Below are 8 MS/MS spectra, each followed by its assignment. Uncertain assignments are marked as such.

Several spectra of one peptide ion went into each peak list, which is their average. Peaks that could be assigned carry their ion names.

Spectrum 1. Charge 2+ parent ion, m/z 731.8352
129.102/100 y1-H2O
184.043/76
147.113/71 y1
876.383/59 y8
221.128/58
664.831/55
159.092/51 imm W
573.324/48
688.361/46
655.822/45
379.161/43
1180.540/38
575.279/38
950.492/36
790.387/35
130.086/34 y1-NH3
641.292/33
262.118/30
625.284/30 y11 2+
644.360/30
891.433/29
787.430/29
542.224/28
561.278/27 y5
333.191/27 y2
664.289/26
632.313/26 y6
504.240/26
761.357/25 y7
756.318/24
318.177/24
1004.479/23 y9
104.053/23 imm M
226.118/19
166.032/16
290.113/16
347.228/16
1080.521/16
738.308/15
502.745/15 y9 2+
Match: (+100.02)-IMNKDEAGGNWK - 99%
Formula: C62H95N17O22S
Intensity explained: 36%
Stretches of unproven order: M2-N3, G8-N10

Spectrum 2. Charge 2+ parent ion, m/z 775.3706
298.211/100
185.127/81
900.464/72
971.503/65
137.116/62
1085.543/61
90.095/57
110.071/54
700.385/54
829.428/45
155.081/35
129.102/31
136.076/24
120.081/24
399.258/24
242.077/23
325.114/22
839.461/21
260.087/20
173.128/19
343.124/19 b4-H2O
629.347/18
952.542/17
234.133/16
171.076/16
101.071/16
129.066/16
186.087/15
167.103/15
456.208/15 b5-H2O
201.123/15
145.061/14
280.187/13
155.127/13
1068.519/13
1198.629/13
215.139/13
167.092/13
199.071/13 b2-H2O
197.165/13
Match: TN(+0.98)GSLNAAEATETLR(+0.98) - 55%; or TN(+0.98)GSLN(+0.98)AAEATETLR - 5%

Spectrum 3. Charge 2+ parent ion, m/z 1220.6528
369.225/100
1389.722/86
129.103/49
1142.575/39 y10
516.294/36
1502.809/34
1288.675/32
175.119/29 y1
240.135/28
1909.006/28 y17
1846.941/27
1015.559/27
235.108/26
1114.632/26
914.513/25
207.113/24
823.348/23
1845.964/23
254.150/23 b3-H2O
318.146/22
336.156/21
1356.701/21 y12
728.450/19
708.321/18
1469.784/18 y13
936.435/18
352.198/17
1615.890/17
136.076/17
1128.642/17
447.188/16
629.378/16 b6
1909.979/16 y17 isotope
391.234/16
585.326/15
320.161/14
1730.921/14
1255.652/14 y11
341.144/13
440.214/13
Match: VTAFLPENVLTIGGQFQHAELR - 90%
Formula: C111H174N30O32
Intensity explained: 20%
Stretches of unproven order: V1-L5, E7-V9, G13-L21

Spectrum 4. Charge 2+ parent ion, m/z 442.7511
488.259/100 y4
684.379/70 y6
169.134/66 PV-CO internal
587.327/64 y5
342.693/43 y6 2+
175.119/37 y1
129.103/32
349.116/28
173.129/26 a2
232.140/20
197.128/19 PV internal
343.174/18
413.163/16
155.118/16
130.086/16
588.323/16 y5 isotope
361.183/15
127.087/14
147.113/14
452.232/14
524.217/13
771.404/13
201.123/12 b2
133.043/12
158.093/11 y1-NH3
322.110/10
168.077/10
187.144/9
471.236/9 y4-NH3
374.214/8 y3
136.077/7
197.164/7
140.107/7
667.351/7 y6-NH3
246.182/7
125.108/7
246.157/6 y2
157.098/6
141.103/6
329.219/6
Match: LSPVNQAR - 99%
Formula: C37H65N13O12
Intensity explained: 60%
Stretches of unproven order: L1-S2

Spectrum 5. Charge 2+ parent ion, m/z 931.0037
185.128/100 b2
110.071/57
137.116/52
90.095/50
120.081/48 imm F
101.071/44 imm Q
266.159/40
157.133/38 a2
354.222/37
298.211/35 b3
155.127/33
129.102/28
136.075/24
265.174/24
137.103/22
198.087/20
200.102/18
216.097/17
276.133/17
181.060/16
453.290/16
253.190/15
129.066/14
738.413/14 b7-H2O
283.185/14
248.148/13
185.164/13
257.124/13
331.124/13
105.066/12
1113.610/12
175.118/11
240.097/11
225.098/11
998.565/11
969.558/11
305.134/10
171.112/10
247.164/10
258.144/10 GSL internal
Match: IAIVNM(+57.02)GSLFQQVAQK(+57.02) - 40%; or (+57.02)-IAIVNM(+57.02)GSLFQQVAQK - 10%

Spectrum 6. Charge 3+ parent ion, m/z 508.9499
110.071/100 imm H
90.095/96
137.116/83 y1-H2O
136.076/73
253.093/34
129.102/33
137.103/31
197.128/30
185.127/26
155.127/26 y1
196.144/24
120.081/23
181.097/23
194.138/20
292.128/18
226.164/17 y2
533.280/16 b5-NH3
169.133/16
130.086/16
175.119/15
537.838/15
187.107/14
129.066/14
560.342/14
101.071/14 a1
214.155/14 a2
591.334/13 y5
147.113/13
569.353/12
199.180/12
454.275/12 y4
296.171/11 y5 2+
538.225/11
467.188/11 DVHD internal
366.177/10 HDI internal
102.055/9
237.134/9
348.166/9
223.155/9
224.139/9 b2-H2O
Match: QLGK(+8.01)DVADVHDIAK(+8.01) - 90%
Formula: C53[13C]12H109N15[15N]4O22
Intensity explained: 35%
Stretches of unproven order: Q1-V9, D11-I12

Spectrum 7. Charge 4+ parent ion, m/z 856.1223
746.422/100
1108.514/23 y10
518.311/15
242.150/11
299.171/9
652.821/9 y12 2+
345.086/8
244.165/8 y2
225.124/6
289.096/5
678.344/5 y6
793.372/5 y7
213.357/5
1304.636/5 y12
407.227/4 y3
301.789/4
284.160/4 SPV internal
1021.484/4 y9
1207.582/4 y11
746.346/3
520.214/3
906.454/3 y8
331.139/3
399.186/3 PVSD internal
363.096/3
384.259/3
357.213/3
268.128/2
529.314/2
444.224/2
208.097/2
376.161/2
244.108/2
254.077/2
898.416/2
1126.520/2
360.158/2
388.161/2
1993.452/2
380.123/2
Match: AEDNAFFPSEY(+79.97)SLSQYTSPVSDLDGVDYPK - 30%; or AEDNAFFPSEYSLSQY(+79.97)TSPVSDLDGVDYPK - 30%; or AEDNAFFPSEYSLSQYTS(+79.97)PVSDLDGVDYPK - 5%; or AEDNAFFPSEYS(+79.97)LSQYTSPVSDLDGVDYPK - 5%

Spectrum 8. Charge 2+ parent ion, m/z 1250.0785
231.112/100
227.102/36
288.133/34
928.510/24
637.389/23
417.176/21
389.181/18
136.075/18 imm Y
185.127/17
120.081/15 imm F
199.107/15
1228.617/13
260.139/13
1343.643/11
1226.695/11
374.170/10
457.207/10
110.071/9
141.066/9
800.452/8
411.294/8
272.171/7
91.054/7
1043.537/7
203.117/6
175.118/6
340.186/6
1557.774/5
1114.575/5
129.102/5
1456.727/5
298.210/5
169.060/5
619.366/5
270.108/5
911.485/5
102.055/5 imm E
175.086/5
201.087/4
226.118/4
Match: FM(+57.02)GEPEFTIDNADQYPEILR(+57.02) - 25%; or (+57.02)-FMGEPEFTIDNADQYPEILR(+57.02) - 15%

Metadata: The sample analysed here came from Escherichia coli. Note that fragmentation was by HCD.